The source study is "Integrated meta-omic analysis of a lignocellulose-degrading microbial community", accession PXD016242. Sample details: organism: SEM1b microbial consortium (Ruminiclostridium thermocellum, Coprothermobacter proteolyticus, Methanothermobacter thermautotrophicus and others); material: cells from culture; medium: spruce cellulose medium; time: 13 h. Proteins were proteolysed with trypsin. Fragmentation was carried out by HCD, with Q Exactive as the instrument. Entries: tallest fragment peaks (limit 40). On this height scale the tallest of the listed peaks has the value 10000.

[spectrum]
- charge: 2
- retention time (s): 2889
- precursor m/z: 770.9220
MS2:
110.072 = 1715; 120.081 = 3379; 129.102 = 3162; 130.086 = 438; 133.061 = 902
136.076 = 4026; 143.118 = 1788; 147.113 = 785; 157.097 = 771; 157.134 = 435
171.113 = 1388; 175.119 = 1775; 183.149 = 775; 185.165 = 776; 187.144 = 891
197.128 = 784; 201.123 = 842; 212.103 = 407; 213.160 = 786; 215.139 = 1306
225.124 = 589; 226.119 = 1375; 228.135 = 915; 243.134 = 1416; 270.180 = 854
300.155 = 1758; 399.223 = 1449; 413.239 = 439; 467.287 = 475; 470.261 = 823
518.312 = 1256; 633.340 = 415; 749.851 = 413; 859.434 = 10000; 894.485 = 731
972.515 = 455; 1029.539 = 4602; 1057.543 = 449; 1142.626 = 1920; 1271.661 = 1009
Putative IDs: {"VGIELGIPEDIVMR": "almost certain, 99%"}
Precursor mass error: -2.3 ppm
Intensity explained: 65%
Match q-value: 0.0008
Taxon: Acetivibrio thermocellus
Residues whose order the peaks leave open: V1-G2, P8-E9, I11-M13
Interpreted peaks:
129.10,a2
143.12,int(GI-CO)
157.10,b2
171.11,int(GI)
175.12,y1
185.17,int(IV-CO)
213.16,int(IV)
215.14,int(IE-CO)
225.12,int(IE-H2O)
243.13,int(IE)
270.18,b3
300.16,int(GIE)
399.22,b4
413.24,int(GIEL)
518.31,y4
633.34,y5
859.43,y7
972.52,y8
1029.54,y9
1142.63,y10
1271.66,y11